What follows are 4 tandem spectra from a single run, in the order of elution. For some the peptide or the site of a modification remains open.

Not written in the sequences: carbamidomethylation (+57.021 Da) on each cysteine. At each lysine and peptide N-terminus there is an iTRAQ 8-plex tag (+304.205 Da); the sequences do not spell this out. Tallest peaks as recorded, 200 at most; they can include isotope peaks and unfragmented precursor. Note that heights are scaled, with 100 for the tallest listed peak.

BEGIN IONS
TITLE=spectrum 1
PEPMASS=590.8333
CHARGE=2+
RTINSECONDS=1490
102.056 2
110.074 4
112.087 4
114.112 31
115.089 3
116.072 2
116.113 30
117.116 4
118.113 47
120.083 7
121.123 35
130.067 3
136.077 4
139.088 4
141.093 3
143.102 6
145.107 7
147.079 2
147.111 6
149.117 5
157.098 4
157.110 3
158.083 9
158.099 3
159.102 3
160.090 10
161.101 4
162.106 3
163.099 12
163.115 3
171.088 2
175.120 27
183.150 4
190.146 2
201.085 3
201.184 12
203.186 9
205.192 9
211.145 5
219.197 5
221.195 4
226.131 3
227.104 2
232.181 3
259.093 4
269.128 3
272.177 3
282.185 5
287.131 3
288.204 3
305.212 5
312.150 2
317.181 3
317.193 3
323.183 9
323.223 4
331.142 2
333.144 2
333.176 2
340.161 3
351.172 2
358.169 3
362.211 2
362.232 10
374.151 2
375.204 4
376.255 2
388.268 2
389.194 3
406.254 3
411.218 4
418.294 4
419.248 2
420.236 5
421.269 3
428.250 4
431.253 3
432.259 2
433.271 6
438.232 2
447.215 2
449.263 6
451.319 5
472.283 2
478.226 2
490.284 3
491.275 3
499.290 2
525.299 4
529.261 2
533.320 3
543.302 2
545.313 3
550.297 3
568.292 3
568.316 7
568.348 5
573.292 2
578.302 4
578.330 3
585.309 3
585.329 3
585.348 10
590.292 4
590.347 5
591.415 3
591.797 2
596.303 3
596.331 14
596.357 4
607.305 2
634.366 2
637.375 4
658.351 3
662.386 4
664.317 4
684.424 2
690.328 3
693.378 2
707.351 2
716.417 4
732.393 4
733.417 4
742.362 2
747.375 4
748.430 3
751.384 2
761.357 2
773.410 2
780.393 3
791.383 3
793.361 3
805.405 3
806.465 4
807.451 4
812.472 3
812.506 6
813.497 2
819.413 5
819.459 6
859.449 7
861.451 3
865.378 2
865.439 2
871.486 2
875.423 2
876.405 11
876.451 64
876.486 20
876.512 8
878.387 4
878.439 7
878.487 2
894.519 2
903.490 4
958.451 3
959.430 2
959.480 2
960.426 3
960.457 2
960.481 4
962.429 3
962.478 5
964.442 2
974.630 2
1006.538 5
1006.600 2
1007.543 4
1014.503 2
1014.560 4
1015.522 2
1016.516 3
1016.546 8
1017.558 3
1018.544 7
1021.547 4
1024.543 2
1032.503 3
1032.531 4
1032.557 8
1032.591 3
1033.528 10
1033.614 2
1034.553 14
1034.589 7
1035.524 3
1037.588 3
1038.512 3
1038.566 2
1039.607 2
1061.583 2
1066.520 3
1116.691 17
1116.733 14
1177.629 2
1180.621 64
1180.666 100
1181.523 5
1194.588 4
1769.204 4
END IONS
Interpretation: GSFPLAER [toss-up]
Fragment matches: 112.087 [imm R-NH3]; 114.112 [tag reporter]; 116.113 [tag reporter]; 117.116 [tag reporter]; 118.113 [tag reporter]; 175.120 [y1+]; 287.131 [y2-NH3+]; 305.212 [cleaved tag]; 358.169 [y3-NH3+]; 362.232 [b1+]; 375.204 [y3+]; 421.269 [a2+]; 431.253 [b2-H2O+]; 449.263 [b2+]; 568.316 [y5-NH3+]; 568.348 [a3+]; 578.330 [b3-H2O+]; 585.329 [y5+]; 596.331 [b3+]; 693.378 [b4+]; 732.393 [y6+]; 806.465 [b5+]; 1006.538 [b7+]; 1007.543 [b7+ isotope]

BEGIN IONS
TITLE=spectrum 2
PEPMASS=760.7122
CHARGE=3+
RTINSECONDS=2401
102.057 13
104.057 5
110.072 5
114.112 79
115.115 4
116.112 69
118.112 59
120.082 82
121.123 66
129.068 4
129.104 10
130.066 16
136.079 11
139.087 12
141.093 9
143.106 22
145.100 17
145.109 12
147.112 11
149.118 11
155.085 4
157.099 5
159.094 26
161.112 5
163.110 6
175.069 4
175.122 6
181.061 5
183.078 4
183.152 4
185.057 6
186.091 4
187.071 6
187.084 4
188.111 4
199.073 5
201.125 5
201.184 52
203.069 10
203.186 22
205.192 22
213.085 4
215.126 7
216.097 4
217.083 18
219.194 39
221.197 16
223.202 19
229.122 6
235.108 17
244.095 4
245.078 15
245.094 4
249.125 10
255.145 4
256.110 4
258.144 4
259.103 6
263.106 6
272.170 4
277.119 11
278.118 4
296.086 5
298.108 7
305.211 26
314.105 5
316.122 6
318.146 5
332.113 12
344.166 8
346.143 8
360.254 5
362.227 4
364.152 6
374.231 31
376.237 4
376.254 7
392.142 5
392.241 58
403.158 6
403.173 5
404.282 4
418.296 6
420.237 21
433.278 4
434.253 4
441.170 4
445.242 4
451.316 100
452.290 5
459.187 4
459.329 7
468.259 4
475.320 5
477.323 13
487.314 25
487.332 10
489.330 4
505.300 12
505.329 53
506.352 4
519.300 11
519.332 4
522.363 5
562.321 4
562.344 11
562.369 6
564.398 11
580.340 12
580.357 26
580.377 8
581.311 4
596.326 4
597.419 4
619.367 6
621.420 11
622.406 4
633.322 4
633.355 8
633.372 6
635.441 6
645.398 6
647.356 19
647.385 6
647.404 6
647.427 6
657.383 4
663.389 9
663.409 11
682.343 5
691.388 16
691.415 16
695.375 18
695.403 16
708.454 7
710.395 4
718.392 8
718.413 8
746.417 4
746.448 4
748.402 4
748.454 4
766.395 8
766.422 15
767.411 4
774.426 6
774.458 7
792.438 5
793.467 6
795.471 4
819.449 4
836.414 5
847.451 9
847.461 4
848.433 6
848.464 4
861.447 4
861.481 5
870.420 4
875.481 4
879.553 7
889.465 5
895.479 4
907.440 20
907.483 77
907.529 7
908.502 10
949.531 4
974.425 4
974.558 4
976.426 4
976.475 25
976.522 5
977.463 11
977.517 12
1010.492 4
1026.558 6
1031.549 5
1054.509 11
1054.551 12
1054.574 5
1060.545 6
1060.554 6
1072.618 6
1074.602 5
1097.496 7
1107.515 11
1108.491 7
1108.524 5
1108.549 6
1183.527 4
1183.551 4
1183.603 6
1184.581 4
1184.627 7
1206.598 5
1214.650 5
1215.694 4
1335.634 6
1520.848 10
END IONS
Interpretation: SIWTDFESDEADEK [very likely]
Modified residues: only the fixed ones; Species: Felis catus; Order not shown by the fragments: T4-D5
Fragment matches: 114.112 [tag reporter]; 115.115 [tag reporter]; 116.112 [tag reporter]; 118.112 [tag reporter]; 121.123 [tag reporter]; 159.094 [imm W]; 305.211 [cleaved tag]; 364.152 [int. TDF]; 392.142 [int. DFE]; 392.241 [b1+]; 403.158 [int. WTD]; 451.316 [y1+]; 487.314 [b2-H2O+]; 505.329 [b2+]; 562.344 [y2-H2O+]; 580.357 [y2+]; 663.409 [a3+]; 691.415 [b3+]; 695.375 [y3+]; 748.402 [y4-H2O+]; 766.422 [y4+]; 774.458 [b4-H2O+]; 889.465 [b5-H2O+]; 895.479 [y5+]; 907.483 [b5+]; 1010.492 [y6+]; 1026.558 [a6+]; 1054.551 [b6+]; 1183.603 [b7+]

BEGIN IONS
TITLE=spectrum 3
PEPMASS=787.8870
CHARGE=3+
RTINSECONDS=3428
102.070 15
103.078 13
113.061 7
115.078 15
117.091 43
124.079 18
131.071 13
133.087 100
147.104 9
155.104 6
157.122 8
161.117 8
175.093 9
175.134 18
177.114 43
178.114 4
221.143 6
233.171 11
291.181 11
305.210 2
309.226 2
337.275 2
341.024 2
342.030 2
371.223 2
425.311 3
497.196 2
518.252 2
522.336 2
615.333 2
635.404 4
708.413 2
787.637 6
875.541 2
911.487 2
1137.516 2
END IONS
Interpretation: unassigned

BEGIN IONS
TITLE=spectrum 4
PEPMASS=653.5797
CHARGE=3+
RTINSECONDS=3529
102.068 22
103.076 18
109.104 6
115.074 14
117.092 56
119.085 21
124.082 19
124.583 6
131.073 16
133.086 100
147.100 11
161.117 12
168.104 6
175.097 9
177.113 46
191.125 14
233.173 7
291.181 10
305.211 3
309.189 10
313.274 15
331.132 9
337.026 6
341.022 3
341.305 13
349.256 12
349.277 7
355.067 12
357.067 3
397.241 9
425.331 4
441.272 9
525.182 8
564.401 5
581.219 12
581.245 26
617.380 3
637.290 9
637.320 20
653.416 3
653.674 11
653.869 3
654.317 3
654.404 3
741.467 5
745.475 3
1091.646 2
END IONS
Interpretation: not identified

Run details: This one is from Felis catus. The sample: time: 7 days post-infection. Proteolysis was carried out with trypsin. Data acquired on TripleTOF 5600.